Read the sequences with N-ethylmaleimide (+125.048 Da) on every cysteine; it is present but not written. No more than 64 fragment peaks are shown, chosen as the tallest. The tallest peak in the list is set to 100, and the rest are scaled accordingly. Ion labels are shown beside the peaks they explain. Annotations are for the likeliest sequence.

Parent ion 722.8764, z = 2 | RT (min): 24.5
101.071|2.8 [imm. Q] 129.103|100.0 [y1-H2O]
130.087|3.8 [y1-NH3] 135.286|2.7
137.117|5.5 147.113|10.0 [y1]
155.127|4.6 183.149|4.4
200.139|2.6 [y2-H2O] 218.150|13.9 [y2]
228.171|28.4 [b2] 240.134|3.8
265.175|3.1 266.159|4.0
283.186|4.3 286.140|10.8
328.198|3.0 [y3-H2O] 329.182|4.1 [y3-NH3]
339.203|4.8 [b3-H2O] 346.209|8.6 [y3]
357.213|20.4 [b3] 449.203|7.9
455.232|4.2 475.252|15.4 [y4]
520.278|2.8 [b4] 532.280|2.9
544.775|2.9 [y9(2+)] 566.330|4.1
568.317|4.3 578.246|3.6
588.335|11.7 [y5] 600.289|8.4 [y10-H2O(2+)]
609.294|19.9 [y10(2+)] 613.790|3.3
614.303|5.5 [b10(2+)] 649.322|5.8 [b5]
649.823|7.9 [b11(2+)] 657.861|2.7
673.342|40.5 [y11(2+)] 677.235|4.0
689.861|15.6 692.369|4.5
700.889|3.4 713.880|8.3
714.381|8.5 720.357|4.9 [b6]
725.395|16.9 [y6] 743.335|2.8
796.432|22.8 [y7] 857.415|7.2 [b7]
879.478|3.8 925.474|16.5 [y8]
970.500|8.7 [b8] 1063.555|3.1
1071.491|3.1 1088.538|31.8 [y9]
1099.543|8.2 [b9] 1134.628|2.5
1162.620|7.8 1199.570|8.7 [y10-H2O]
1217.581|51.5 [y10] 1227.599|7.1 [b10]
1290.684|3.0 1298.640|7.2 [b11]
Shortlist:
  VKEYEAHIEQAK, 0.99
Modifications: none | Elemental formula: C64H101N17O21 | Precursor error: +1.7 ppm | Intensity explained: 78% | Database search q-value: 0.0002 | From protein: ATPase family AAA domain-containing protein 3A homolog (bor, Q9VEX6) | Residues: 99-110 | Taxon: Drosophila melanogaster | Measured neutral mass: 1443.738 Da | Order not shown by the fragments: none

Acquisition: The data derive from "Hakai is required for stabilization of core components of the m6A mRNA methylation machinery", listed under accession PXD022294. Organism: Drosophila melanogaster. Proteins were subjected to digestion with trypsin. The mass spectrometer used was Q Exactive Plus, with HCD as the fragmentation method.